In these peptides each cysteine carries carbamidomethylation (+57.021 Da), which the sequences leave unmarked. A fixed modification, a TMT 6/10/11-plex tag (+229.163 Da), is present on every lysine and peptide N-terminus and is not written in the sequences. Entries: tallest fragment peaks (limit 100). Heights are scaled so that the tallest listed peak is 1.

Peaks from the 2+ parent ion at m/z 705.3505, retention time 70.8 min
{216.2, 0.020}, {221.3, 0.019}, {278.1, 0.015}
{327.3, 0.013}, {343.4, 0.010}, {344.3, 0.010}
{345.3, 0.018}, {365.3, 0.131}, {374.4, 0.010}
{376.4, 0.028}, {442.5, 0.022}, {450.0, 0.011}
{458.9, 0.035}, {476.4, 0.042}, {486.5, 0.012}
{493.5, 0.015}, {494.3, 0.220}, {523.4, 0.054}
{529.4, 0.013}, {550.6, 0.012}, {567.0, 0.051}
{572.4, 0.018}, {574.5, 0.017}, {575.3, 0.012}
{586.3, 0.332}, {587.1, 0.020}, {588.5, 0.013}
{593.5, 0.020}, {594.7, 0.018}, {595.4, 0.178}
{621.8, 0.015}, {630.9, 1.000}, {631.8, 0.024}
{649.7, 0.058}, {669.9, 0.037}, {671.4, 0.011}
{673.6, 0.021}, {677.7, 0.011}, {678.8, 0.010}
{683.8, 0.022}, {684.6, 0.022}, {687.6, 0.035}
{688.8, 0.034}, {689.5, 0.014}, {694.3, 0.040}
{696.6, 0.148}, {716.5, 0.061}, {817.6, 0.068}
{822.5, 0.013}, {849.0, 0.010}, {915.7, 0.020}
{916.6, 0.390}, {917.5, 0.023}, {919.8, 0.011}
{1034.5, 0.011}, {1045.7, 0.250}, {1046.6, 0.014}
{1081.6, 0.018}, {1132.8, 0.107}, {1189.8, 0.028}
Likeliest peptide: VCVQTVESGAM - near certain
Modifications: only the fixed ones
Monoisotopic mass: 1408.6893 Da
Precursor error: -2.0 ppm
Specificity: one end was not made by the enzyme
Ion assignments:
- y4, 365.3
- y5-H2O, 476.4
- y5, 494.3
- y6, 593.5
- y7, 694.3
- parent-H2O(2+), 696.6
- b4, 716.5
- b5, 817.6
- b6, 916.6
- b6 M+1, 917.5
- b7, 1045.7
- b7 M+1, 1046.6
- b8, 1132.8
- b9, 1189.8

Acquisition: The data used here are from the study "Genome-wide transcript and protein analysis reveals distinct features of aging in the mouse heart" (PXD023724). The sample derives from Mus musculus. Sample details: strain: Diversity Outbred; material: heart; mixed in run: 10 mice of ages 6, 12 and 18 months, both sexes. The proteins had been digested by trypsin. Tandem mass spectra were obtained on Orbitrap Fusion by means of CID fragmentation. Fragment masses are of low resolution, good to about 0.5 m/z.